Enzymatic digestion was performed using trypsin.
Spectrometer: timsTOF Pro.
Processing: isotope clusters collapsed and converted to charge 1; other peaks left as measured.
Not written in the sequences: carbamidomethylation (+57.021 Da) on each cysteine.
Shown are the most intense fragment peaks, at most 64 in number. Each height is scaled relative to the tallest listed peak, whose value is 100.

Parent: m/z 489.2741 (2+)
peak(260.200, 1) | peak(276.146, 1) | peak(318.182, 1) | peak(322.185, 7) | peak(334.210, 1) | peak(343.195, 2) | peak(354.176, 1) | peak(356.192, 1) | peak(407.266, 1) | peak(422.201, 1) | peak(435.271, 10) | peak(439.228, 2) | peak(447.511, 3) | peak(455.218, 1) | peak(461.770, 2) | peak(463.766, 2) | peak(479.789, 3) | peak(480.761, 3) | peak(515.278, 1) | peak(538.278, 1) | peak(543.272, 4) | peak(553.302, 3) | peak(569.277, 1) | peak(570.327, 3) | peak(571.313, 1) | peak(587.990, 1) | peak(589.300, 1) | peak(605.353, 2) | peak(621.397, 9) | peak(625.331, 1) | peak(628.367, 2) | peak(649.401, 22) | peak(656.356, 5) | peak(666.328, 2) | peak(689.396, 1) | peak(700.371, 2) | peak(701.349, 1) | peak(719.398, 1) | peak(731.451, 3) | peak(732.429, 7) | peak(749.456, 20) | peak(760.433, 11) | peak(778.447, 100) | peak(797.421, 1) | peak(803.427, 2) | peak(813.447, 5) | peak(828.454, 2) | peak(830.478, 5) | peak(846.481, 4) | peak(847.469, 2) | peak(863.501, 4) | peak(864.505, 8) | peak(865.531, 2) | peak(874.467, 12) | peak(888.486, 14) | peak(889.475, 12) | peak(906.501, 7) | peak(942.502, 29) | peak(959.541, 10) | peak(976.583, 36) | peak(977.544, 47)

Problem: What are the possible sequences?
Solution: AQEK[hydroxyisobutyryl]LFR
Estimated confidence: 90%

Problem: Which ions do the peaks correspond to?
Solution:
y5: 778.447
p: 977.544
y4: 649.401
y6-H2O: 888.486
y6-NH3: 889.475
y5-H2O: 760.433
y3: 435.271
y2: 322.185
y6: 906.501
b5: 656.356
b4: 543.272
p-NH3 2+: 480.761
b6: 803.427
a5: 628.367
a4: 515.278

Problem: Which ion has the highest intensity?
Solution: The signal at m/z 778.447 corresponds to y5, namely the last 5 residues (EKLFR), charge 1+.

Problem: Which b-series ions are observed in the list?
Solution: b4, b5 and b6.

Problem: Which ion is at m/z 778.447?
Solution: That's y5 at m/z 778.447, in other words the last 5 residues (EKLFR), charge 1+.